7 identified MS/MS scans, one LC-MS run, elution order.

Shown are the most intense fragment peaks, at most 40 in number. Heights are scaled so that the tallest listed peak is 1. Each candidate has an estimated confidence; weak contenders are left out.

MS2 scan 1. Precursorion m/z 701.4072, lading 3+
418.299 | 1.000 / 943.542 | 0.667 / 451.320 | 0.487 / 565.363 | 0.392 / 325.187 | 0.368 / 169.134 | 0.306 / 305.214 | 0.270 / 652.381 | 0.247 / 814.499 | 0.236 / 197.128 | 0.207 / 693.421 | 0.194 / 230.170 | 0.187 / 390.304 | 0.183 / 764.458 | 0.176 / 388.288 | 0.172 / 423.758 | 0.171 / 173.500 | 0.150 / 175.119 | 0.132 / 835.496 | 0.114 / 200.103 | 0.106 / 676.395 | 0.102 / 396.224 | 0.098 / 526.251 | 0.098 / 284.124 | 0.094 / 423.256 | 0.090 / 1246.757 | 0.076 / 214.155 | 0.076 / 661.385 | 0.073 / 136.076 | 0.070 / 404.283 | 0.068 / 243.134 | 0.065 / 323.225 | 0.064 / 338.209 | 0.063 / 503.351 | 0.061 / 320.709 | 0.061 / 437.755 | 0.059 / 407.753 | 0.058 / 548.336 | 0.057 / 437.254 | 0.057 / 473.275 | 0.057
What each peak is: 451.320 (y1), 565.363 (y2), 693.421 (y3), 764.458 (y4), 835.496 (y5), 418.299 (b1), 814.499 (b5), 943.542 (b6), 548.336 (y2-17), 676.395 (y3-17), 390.304 (a1), 169.134 (int. PV-28), 197.128 (int. PV), 200.103 (int. QA), 243.134 (int. EL), 284.124 (int. PGE), 325.187 (int. PVQ), 396.224 (int. PVQA), 526.251 (int. PGELE), 305.214 (whole tag)
Proposed sequence: (+304.21)-LPGELEPVQAAQNK(+304.21)
Est. probability: 0.99
PTMs: a TMTpro tag on the N-terminus and a TMTpro tag on K14
Calculated mass: 2101.2028 Da
Error: -1.5 ppm
Protein's organism: Rattus norvegicus
Measured neutral mass: 2101.200 Da
Residues the ladder does not order: P2-L5, P7-Q9

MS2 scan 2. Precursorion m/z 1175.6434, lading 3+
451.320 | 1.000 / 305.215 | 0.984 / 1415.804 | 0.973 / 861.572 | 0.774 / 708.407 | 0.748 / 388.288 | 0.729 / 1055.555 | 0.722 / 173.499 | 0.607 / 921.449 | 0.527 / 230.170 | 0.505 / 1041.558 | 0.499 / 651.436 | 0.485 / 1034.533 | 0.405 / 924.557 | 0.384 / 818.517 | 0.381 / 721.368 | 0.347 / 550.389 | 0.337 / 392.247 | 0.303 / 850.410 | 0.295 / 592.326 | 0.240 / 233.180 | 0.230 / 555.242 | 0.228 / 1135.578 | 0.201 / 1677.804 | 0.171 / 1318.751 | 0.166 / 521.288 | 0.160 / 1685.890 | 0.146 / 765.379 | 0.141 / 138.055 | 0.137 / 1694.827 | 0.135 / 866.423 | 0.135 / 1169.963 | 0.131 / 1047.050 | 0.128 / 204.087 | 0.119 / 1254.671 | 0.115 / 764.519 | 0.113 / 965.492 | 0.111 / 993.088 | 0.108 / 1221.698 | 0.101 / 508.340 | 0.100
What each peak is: 451.320 (y1), 550.389 (y2), 651.436 (y3), 764.519 (y4), 861.572 (y5), 1221.698 (y9), 1318.751 (y10), 1415.804 (y11), 708.407 (y11(2+)), 924.557 (y12(2+)), 993.088 (y13(2+)), 392.247 (b1), 521.288 (b2), 592.326 (b3), 721.368 (b4), 850.410 (b5), 921.449 (b6), 1034.533 (b7), 1135.578 (b8), 1677.804 (b13), 1055.555 (b14(2+)), 1047.050 (b14-17(2+)), 1169.963 (precursor-17(3+)), 555.242 (int. PPGSSE), 305.215 (whole tag)
Proposed sequence: (+304.21)-SEAEEAITSFNGHK(+304.21)PPGSSEPITVK(+304.21)
Est. probability: 0.99
PTMs: a TMTpro tag on the N-terminus, a TMTpro tag on K14 and a TMTpro tag on K25
Calculated mass: 3523.8980 Da
Error: +2.9 ppm
Protein's organism: Rattus norvegicus
Measured neutral mass: 3523.908 Da
Residues the ladder does not order: S9-G12, G17-E20

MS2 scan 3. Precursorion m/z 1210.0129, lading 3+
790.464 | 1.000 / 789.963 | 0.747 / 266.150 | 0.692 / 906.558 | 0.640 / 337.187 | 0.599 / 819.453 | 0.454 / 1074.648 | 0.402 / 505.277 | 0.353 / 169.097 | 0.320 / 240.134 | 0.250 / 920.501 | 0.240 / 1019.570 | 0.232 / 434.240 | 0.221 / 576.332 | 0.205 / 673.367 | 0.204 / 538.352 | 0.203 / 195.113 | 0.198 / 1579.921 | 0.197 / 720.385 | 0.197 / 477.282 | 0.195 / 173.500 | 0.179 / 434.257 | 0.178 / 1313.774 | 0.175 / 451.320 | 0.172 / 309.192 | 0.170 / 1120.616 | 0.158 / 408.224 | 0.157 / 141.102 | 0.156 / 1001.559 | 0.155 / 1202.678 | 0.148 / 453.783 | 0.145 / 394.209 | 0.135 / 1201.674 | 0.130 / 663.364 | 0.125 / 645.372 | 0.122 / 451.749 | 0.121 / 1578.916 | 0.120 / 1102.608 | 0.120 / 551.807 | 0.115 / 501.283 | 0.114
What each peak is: 451.320 (y1), 538.352 (y2), 906.558 (y6), 453.783 (y6(2+)), 1074.648 (y8), 1313.774 (y11), 1578.916 (y14), 789.963 (y14(2+)), 434.257 (b1), 576.332 (b3), 663.364 (b4), 720.385 (b5), 819.453 (b6), 920.501 (b7), 1019.570 (b8), 1120.616 (b9), 1001.559 (b8-18), 1102.608 (b9-18), 1201.674 (b10-18), 141.102 (int. PA-28), 169.097 (int. PA), 195.113 (int. PP), 240.134 (int. PAA), 266.150 (int. PPA), 337.187 (int. PPAA), 408.224 (int. PAAPA), 434.240 (int. PPAAP), 505.277 (int. PPAAPA), 790.464 (y14(2+) 13C), 1202.678 (b10-18 13C), 1579.921 (y14 13C)
Proposed sequence: (+304.21)-EAASGVTVTVTGPPAAPAPAPPAPAAPAPGTLSK(+304.21)
Est. probability: 0.90
PTMs: a TMTpro tag on the N-terminus and a TMTpro tag on K34
Calculated mass: 3627.0169 Da
Error: -0.0 ppm
Protein's organism: Rattus norvegicus
Measured neutral mass: 3627.017 Da
Residues the ladder does not order: V10-A20, P21-A23, P24-A26, P27-A28, P29-L32

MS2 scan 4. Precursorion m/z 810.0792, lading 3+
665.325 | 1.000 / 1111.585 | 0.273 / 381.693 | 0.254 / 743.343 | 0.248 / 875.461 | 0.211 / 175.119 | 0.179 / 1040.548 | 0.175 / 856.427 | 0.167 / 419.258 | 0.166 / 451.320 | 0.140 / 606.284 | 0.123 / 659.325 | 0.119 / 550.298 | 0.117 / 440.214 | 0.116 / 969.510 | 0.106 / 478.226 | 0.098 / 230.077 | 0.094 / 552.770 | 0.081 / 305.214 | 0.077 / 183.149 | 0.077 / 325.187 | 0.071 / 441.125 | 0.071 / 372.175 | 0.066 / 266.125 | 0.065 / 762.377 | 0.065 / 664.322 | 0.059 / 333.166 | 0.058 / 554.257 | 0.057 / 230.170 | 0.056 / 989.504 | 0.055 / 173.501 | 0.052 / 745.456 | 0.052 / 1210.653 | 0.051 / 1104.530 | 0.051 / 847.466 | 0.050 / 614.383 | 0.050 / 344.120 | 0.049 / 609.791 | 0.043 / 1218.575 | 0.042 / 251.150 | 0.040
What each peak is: 175.119 (y1), 478.226 (y4), 606.284 (y5), 743.343 (y6), 372.175 (y6(2+)), 856.427 (y7), 969.510 (y8), 1040.548 (y9), 1111.585 (y10), 1210.653 (y11), 419.258 (b1), 550.298 (b2), 665.325 (b3), 762.377 (b4), 875.461 (b5), 989.504 (b6), 1104.530 (b7), 1218.575 (b8), 847.466 (a5), 230.077 (int. ND), 251.150 (int. LH), 266.125 (int. HQ), 325.187 (int. PLN), 344.120 (int. NDN), 440.214 (int. DPLN), 554.257 (int. PLNDN), 305.214 (whole tag)
Proposed sequence: (+304.21)-NMDPLNDNVAALLHQSTDR
Est. probability: 0.99
PTMs: a TMTpro tag on the N-terminus
Calculated mass: 2427.2137 Da
Error: +0.8 ppm
Protein's organism: Rattus norvegicus
Measured neutral mass: 2427.216 Da
Residues the ladder does not order: S16-D18

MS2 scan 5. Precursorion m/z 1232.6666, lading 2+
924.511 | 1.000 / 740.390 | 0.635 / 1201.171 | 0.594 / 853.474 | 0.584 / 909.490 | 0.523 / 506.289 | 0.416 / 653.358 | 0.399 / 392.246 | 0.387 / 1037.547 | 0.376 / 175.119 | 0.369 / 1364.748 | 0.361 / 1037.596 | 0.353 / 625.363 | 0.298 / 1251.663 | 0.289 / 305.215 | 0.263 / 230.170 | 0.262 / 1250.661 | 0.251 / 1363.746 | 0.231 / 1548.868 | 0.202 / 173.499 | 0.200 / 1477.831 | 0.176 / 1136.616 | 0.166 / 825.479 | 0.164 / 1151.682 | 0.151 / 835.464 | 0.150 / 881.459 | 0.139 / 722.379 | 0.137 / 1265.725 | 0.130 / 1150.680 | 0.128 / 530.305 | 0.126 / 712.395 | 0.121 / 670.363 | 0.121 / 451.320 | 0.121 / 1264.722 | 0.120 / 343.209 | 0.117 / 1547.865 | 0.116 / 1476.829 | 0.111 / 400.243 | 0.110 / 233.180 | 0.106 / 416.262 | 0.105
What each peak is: 175.119 (y1), 416.262 (y4), 530.305 (y5), 392.246 (b1), 506.289 (b2), 653.358 (b3), 740.390 (b4), 853.474 (b5), 924.511 (b6), 1037.596 (b7), 1150.680 (b8), 1264.722 (b9), 670.363 (y7-64), 909.490 (y10-64), 1037.547 (y12-64), 1136.616 (y13-64), 1250.661 (y14-64), 1363.746 (y15-64), 1476.829 (y16-64), 1547.865 (y17-64), 722.379 (b4-18), 835.464 (b5-18), 625.363 (a3), 712.395 (a4), 825.479 (a5), 305.215 (whole tag), 1151.682 (b8 13C), 1251.663 (y14-64 13C), 1265.725 (b9 13C), 1364.748 (y15-64 13C), 1477.831 (y16-64 13C), 1548.868 (y17-64 13C)
Proposed sequence: (+304.21)-SNFSLAILNVGAPAAGM(+15.99)NAAVR
Est. probability: 0.99
PTMs: a TMTpro tag on the N-terminus and oxidation on M17
Calculated mass: 2463.3229 Da
Error: -1.7 ppm
Protein's organism: Rattus norvegicus
Measured neutral mass: 2463.319 Da
Residues the ladder does not order: V10-M17, A19-V21

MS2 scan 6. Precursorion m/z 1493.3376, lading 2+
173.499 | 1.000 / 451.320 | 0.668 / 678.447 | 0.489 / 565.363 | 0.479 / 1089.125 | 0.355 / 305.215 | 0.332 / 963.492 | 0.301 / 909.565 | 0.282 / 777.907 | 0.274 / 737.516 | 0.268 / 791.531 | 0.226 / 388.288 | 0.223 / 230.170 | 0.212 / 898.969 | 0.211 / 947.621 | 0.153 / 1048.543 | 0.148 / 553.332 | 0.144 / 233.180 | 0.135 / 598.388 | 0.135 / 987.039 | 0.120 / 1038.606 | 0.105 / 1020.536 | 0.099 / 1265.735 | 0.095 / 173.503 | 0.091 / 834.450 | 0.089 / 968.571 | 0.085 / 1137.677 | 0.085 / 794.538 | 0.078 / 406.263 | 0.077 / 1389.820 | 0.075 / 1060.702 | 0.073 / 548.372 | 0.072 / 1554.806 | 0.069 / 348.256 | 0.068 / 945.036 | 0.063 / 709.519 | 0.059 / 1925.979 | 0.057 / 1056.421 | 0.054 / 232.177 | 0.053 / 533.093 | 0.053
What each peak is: 451.320 (y1), 565.363 (y2), 678.447 (y3), 791.531 (y4), 947.621 (y6), 1060.702 (y7), 737.516 (b1), 794.538 (b2), 909.565 (b3), 1038.606 (b4), 1137.677 (b5), 1265.735 (b6), 1554.806 (b8), 834.450 (b9(2+)), 898.969 (b10(2+)), 1925.979 (b11), 963.492 (b11(2+)), 1048.543 (b13(2+)), 709.519 (a1), 305.215 (whole tag)
Proposed sequence: (+304.21)-K(+304.21)GDEVQC(+57.02)EIEELGVIINK(+304.21)
Est. probability: 0.99
PTMs: a TMTpro tag on the N-terminus, a TMTpro tag on K1, carbamidomethylation on C7 and a TMTpro tag on K18
Calculated mass: 2984.6674 Da
Error: -2.3 ppm
Protein's organism: Rattus norvegicus
Measured neutral mass: 2984.661 Da
Residues the ladder does not order: C7-E8

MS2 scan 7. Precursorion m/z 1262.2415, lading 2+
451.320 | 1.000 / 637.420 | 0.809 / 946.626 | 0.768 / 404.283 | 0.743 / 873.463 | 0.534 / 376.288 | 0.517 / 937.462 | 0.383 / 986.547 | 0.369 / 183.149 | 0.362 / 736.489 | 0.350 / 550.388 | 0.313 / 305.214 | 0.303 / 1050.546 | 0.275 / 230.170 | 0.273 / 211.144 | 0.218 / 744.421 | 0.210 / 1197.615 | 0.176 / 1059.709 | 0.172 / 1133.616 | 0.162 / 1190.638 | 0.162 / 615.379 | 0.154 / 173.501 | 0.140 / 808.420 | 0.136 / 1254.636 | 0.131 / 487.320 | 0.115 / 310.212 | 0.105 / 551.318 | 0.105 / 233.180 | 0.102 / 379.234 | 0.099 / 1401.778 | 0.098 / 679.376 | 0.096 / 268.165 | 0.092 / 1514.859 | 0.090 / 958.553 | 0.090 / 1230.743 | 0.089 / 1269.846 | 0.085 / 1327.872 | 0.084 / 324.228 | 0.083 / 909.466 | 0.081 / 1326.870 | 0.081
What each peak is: 451.320 (y1), 550.388 (y2), 637.420 (y3), 736.489 (y4), 946.626 (y6), 1059.709 (y7), 1269.846 (y9), 1326.870 (y10), 404.283 (b1), 551.318 (b2), 679.376 (b3), 808.420 (b4), 937.462 (b5), 1050.546 (b6), 1197.615 (b7), 1254.636 (b8), 487.320 (b2-64), 615.379 (b3-64), 744.421 (b4-64), 873.463 (b5-64), 986.547 (b6-64), 1133.616 (b7-64), 1190.638 (b8-64), 376.288 (a1), 909.466 (a5), 183.149 (int. PI-28), 211.144 (int. PI), 268.165 (int. GPI), 310.212 (int. PIV), 324.228 (int. PIL), 305.214 (whole tag), 1327.872 (y10 13C)
Proposed sequence: (+304.21)-VM(+15.99)QEEIFGPILPIVSVK(+304.21)
Est. probability: 0.99
PTMs: a TMTpro tag on the N-terminus, oxidation on M2 and a TMTpro tag on K17
Calculated mass: 2522.4679 Da
Error: +0.2 ppm
Protein's organism: Rattus norvegicus
Measured neutral mass: 2522.468 Da
Residues the ladder does not order: P9-I10, P12-I13

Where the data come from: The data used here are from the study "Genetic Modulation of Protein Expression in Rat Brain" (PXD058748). Origin (species): Rattus norvegicus. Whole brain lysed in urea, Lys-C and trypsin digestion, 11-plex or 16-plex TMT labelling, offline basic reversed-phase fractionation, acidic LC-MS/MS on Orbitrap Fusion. The sample: material: whole brain. Enzyme: trypsin. Precursors were fragmented using HCD; instrument: Orbitrap Fusion.